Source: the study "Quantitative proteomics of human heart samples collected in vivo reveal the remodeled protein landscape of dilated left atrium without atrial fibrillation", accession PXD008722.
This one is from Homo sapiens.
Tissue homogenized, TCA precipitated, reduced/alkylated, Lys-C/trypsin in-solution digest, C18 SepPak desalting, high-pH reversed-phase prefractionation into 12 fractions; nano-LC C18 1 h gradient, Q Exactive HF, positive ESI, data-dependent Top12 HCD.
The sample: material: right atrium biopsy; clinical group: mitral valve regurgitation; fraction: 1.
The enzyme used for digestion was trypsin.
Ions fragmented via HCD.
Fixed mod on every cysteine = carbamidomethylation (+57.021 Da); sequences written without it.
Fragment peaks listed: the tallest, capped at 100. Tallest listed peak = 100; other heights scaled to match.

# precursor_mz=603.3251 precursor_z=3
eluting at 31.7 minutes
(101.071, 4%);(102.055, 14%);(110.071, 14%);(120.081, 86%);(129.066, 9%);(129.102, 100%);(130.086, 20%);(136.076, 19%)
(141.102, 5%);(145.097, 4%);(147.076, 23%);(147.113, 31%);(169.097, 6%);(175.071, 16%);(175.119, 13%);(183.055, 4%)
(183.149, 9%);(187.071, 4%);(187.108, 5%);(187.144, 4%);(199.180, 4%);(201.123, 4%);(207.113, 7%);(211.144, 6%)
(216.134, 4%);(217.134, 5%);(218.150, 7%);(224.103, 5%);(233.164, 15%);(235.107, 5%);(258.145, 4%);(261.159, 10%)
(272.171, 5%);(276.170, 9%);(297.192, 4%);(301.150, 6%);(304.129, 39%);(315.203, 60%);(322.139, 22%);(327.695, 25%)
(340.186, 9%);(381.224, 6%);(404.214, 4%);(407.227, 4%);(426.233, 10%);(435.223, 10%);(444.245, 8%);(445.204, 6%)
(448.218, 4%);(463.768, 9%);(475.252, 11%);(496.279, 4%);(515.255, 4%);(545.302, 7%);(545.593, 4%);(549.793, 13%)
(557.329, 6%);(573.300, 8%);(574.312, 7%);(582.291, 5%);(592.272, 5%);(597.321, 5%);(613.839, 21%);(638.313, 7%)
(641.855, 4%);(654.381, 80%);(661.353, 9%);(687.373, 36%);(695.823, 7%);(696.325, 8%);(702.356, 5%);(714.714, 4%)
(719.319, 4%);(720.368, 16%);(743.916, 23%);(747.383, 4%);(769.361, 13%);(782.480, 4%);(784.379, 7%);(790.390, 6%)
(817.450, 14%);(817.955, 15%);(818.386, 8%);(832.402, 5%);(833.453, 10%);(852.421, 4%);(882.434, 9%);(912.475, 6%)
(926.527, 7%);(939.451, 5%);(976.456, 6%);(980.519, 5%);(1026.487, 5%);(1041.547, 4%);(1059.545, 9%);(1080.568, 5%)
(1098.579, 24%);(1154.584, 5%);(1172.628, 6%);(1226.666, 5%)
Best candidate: SSFLFKGDGSKPLEPAK (secure)
Modified residues: none | Calculated monoisotopic mass: 1806.9516 Da | Mass error: +1.0 ppm | Cleavages seen: 16 of 16 | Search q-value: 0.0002 | Measured neutral mass: 1806.953 Da | Residues whose order the peaks leave open: none
Peak identities:
- 147.113: y1 +K
- 218.150: y2 +A
- 315.203: y3 +P
- 444.245: y4 +E
- 557.329: y5 +L
- 654.381: y6 +P
- 327.695: y6^2+
- 782.480: y7 +K
- 926.527: y9 +GS
- 463.768: y9^2+
- 1041.547: y10 +D
- 1098.579: y11 +G
- 549.793: y11^2+
- 1226.666: y12 +K
- 613.839: y12^2+
- 687.373: y13^2+ +F
- 743.916: y14^2+ +L
- 496.279: y14^3+
- 817.450: y15^2+ +F
- 545.302: y15^3+
- 574.312: y16^3+ +S
- 175.071: b2 +SS
- 322.139: b3 +F
- 435.223: b4 +L
- 582.291: b5 +F
- 882.434: b8 +KGD
- 939.451: b9 +G
- 1026.487: b10 +S
- 1154.584: b11 +K
- 747.383: b14^2+ +PLE
- 129.102: y1-18
- 130.086: y1-17
- 201.123: y2-17
- 297.192: y3-18
- 426.233: y4-18
- 1080.568: y11-18
- 304.129: b3-18
- 147.076: a2
- 407.227: a4
- 597.321: prec-18^3+
- 141.102: PA-28 internal
- 169.097: PA internal
- 183.149: PL-28 internal
- 207.113: SF-28 internal
- 211.144: PL internal
- 216.134: SK internal
- 233.164: FL-28 internal
- 235.107: SF internal
- 261.159: FL internal
- 276.170: FK internal
- 301.150: KGD internal
- 340.186: PLE internal
- 448.218: FKGD internal
- 102.055: immonium E
- 120.081: immonium F
- 817.955: y15^2+ isotope